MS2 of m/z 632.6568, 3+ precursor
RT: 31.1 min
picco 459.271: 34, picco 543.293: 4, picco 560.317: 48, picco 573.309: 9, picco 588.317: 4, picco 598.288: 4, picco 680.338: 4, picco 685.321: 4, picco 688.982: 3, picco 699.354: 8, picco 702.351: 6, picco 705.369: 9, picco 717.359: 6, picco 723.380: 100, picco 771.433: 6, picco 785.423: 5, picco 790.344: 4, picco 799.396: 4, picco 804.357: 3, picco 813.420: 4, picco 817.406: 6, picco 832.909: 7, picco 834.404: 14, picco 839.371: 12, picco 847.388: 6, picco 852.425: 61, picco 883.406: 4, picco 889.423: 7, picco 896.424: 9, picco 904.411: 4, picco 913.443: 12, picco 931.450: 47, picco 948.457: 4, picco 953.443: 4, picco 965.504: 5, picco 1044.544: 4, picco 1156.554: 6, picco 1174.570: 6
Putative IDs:
1) DVEKPFTNLEYTGINR (confidence 90%)
Monoisotopic mass: 1894.9425 Da
Intensity explained: 78%
Bond coverage: 6 of 15
Neutral mass: 1894.949 Da
Annotated peaks: 459.271: y_4; 560.317: y_5; 723.380: y_6; 852.425: y_7; 965.504: y_8; 817.406: b_7; 931.450: b_8; 1044.544: b_9; 543.293: y_5-17; 705.369: y_6-18; 834.404: y_7-18; 832.909: y_14-17^2+; 799.396: b_7-18; 913.443: b_8-18; 1156.554: b_10-17; 573.309: internal PFTNL; 702.351: internal PFTNLE

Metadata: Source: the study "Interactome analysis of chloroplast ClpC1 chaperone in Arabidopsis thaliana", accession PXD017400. Sample from Arabidopsis thaliana. Conditions of this sample: material: rosette leaf, StrepTactin affinity eluate. The digestion used trypsin. The measurements were made on Q Exactive.